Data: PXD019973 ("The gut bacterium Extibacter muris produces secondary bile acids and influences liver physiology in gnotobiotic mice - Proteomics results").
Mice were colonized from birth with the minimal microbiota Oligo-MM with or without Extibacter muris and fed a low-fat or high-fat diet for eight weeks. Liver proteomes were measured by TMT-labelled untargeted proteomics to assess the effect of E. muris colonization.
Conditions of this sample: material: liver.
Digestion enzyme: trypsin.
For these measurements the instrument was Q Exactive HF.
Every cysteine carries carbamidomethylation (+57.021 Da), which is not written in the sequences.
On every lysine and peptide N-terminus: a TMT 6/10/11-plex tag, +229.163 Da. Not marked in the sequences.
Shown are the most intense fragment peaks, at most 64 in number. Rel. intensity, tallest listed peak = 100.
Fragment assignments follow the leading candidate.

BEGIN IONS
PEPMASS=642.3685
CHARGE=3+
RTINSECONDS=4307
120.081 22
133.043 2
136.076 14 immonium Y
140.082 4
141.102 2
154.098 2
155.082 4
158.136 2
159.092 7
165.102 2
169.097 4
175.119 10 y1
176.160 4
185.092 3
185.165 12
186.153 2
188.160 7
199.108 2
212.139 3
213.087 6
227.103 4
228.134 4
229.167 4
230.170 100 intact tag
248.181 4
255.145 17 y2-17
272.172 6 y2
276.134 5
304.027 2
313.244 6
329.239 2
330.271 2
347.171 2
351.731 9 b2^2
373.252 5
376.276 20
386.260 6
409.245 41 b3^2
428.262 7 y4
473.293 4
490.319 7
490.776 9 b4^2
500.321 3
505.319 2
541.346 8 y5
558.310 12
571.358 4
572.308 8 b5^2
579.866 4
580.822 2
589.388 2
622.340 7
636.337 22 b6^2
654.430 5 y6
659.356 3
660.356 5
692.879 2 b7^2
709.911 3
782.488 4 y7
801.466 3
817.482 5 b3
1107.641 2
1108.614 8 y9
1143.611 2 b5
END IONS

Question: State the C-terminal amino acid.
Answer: Arginine, R.

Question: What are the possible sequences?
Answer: KDDYYQILGVPR
Assignment confidence: 0.99

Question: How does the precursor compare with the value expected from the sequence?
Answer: The m/z should be 642.3681 in theory, so the error is +0.7 ppm.

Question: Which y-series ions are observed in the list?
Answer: y1, y2, y4, y5, y6, y7 and y9.